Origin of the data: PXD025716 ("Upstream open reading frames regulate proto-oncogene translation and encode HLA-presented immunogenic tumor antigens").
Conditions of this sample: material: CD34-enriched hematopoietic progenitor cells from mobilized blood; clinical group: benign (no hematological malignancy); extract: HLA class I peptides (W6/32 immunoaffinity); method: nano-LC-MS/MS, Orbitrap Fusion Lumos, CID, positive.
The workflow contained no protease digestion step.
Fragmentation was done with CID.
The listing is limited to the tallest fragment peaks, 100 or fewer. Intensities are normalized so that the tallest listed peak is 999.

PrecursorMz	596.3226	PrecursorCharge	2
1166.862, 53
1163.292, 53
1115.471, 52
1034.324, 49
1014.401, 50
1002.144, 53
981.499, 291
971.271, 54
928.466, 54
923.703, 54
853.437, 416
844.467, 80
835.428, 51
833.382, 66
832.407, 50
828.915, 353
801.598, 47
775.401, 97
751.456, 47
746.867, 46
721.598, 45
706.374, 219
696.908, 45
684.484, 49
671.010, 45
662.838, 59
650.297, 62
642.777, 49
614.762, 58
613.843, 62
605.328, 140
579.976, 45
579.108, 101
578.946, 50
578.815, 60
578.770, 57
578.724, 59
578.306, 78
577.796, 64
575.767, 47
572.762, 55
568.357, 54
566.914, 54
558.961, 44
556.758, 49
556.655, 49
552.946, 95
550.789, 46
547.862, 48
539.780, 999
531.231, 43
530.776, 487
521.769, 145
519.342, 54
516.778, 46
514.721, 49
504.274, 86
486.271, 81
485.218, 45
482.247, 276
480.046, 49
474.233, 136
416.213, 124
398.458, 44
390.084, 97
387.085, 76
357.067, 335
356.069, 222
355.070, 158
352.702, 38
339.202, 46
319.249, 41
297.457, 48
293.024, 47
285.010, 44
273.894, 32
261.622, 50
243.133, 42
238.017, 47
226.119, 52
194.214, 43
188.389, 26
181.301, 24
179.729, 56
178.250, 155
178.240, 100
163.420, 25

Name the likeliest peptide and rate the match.
1. LPQFTTRSEL (0.99)

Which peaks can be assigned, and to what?
y9++ (539.780), b9++ (530.776), y7+ (853.437), y8+ (981.499), y8-H2O++ (482.247), y6+ (706.374), b9-H2O++ (521.769), y5+ (605.328), int(PQFT) (474.233), y4+ (504.274), b4+ (486.271), b7+ (844.467), int(PQ) (226.119), y7-H2O+ (835.428), b3+ (339.202), y2-H2O+ (243.133)

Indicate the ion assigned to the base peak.
m/z 539.780 = y9++; the last 9 residues (PQFTTRSEL), charge 2+.